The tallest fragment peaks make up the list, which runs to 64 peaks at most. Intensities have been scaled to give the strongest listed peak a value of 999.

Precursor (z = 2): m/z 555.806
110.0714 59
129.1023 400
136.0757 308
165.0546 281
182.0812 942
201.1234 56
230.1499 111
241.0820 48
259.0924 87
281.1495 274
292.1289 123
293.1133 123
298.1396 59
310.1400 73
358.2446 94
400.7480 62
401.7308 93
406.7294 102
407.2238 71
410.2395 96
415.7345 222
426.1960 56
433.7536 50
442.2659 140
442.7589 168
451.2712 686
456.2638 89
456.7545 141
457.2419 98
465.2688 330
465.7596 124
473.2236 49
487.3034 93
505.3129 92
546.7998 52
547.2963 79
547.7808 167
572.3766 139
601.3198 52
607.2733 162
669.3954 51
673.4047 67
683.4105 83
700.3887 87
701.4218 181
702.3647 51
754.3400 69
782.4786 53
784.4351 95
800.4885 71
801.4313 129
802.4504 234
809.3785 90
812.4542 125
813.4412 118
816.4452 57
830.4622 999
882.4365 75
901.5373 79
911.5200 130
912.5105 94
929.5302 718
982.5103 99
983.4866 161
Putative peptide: KTKTIEEVY (prob. 99%)
Modifications: none | Calculated monoisotopic mass: 1109.5968 Da | Matched intensity: 57% | Bonds covered: 7 of 8 | Protein's organism: Homo sapiens | Neutral mass: 1109.597 Da | Stretches of unproven order: T4-I5
What each peak is:
immonium Y 136.0757
y1+ 182.0812
b2+ 230.1499
int. EE-H2O 241.0820
int. EE 259.0924
y2+ 281.1495
b3+ 358.2446
b7-H2O++ 406.7294
b7-NH3++ 407.2238
b7++ 415.7345
b4-NH3+ 442.2659
b8-H2O++ 456.2638
b8-NH3++ 456.7545
b8++ 465.2688
int. TIEE 473.2236
prec-H2O++ 546.7998
prec-NH3++ 547.2963
b5+ 572.3766
b6-H2O+ 683.4105
b6+ 701.4218
b7-H2O+ 812.4542
b7-NH3+ 813.4412
b7+ 830.4622
a8+ 901.5373
b8-H2O+ 911.5200
b8-NH3+ 912.5105
b8+ 929.5302
y8+ 982.5103
Likely interfering peptide: KTKFPAEQY [z=2] - y2+ 310.1400, b4+ 505.3129, y5+ 607.2733, b6+ 673.4047, y6+ 754.3400, b7+ 802.4504, y7+ 882.4365, y8+ 983.4866

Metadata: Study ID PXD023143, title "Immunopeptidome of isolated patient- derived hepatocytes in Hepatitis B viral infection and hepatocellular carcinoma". The sample derives from Homo sapiens. Sample conditions: extract: HLA-I bound peptides (immunoprecipitation). Digestion enzyme: none used. Instrument and fragmentation method: Orbitrap Fusion Lumos, HCD.